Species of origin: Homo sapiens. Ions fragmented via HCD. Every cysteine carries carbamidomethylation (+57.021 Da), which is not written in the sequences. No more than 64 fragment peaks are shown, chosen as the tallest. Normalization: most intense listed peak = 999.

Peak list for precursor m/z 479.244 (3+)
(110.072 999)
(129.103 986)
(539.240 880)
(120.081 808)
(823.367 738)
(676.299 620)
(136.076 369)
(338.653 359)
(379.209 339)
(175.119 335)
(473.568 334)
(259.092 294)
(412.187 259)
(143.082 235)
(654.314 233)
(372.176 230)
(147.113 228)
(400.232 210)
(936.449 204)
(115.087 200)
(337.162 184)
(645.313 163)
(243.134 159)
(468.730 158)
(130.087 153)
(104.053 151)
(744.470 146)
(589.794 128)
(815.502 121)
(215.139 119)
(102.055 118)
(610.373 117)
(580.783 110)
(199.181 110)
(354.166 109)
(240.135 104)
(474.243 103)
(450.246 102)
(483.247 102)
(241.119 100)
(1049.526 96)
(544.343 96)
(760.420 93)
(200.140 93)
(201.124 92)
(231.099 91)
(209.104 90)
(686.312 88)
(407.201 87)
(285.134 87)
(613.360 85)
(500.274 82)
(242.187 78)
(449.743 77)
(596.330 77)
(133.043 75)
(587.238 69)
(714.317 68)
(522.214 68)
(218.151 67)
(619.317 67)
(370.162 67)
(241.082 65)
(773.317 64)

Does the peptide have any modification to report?
No reportable modification.

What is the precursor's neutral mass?
A neutral mass of 1434.710 Da follows from (m/z − 1.00728) × 3.

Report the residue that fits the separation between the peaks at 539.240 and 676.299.
The gap equals 137.059 and corresponds to histidine (H), which has a residue mass of 137.059.

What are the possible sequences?
KEELIFHCGFR
Reliability: firm, 99%

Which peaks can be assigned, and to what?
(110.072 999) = imm. H
(129.103 986) = unassigned
(539.240 880) = y4
(120.081 808) = imm. F
(823.367 738) = y6
(676.299 620) = y5
(136.076 369) = unassigned
(338.653 359) = y5²⁺
(379.209 339) = y3
(175.119 335) = y1
(473.568 334) = precursor-NH3³⁺
(259.092 294) = internal EE
(412.187 259) = y6²⁺
(143.082 235) = unassigned
(654.314 233) = y10²⁺
(372.176 230) = internal EEL
(147.113 228) = unassigned
(400.232 210) = unassigned
(936.449 204) = y7
(115.087 200) = unassigned
(337.162 184) = unassigned
(645.313 163) = y10-H2O²⁺
(243.134 159) = internal EL
(468.730 158) = y7²⁺
(130.087 153) = unassigned
(104.053 151) = unassigned
(744.470 146) = unassigned
(589.794 128) = y9²⁺
(815.502 121) = unassigned
(215.139 119) = internal EL-CO
(102.055 118) = imm. E
(610.373 117) = unassigned
(580.783 110) = y9-H2O²⁺
(199.181 110) = unassigned
(354.166 109) = internal EEL-H2O
(240.135 104) = b2-H2O
(474.243 103) = unassigned
(450.246 102) = unassigned
(483.247 102) = b4-NH3
(241.119 100) = b2-NH3
(1049.526 96) = y8
(544.343 96) = unassigned
(760.420 93) = b6
(200.140 93) = unassigned
(201.124 92) = unassigned
(231.099 91) = internal EE-CO
(209.104 90) = unassigned
(686.312 88) = unassigned
(407.201 87) = unassigned
(285.134 87) = internal FH
(613.360 85) = b5
(500.274 82) = b4
(242.187 78) = unassigned
(449.743 77) = unassigned
(596.330 77) = b5-NH3
(133.043 75) = imm. C(cam)
(587.238 69) = unassigned
(714.317 68) = unassigned
(522.214 68) = y4-NH3
(218.151 67) = unassigned
(619.317 67) = unassigned
(370.162 67) = b3-NH3
(241.082 65) = internal EE-H2O
(773.317 64) = unassigned

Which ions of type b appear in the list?
b4, b5 and b6.

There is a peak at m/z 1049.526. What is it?
For m/z 1049.526, the assignment is y8: the last 8 residues (LIFHCGFR), charge 1+.

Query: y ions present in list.
y1, y3, y4, y5, y6, y7, y8, y9 and y10.